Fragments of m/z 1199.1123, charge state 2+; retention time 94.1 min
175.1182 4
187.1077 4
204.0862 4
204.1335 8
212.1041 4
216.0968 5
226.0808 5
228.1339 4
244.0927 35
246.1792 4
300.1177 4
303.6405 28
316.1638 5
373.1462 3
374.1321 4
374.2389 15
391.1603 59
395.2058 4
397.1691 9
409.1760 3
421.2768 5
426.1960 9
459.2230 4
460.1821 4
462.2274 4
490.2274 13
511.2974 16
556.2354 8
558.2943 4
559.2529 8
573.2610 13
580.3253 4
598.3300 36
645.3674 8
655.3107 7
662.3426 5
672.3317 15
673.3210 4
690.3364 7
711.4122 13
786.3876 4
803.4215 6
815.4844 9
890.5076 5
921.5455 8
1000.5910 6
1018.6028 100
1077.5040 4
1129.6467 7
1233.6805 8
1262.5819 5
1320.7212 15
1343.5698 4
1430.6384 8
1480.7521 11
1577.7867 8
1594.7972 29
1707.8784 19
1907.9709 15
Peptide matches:
  NEFVSLINC[Carbamidomethyl]SSQPPLISHGIGK (99%)
Monoisotopic mass: 2396.2158 Da | Share of listed intensity explained: 71% | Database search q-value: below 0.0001 | Protein match: Double-stranded RNA-binding protein Staufen homolog 1 (STAU1, O95793) | Precursor neutral mass: 2396.210 Da | Stretches of unproven order: N1-E2, S5-L6, S11-Q12, P14-L15, G19-I20, G21-K22
Explained peaks:
204.13	y2 +GK
374.24	y4 +GI
511.30	y5 +H
598.33	y6 +S
711.41	y7 +I
921.55	y9 +PL
1018.60	y10 +P
1233.68	y12 +SQ
1320.72	y13 +S
1480.75	y14 +C[Carbamidomethyl]
1594.80	y15 +N
1707.88	y16 +I
244.09	b2 +NE
391.16	b3 +F
490.23	b4 +V
690.34	b6 +SL
803.42	b7 +I
1077.50	b9 +NC[Carbamidomethyl]
187.11	y2-NH3
1000.59	y10-H2O
226.08	b2-H2O
373.15	b3-H2O
374.13	b3-NH3
559.25	b5-H2O
672.33	b6-H2O
673.32	b6-NH3
216.10	a2
228.13	internal IN
421.28	internal PPLI
645.37	internal PPLISH

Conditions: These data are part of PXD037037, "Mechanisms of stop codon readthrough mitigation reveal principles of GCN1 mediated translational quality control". The study's record names Caenorhabditis elegans and Homo sapiens. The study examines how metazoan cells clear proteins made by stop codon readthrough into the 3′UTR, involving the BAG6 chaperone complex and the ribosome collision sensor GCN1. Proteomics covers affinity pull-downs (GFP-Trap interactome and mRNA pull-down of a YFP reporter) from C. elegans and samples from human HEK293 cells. The protease used was trypsin. Run on Q Exactive HF, fragmented with HCD.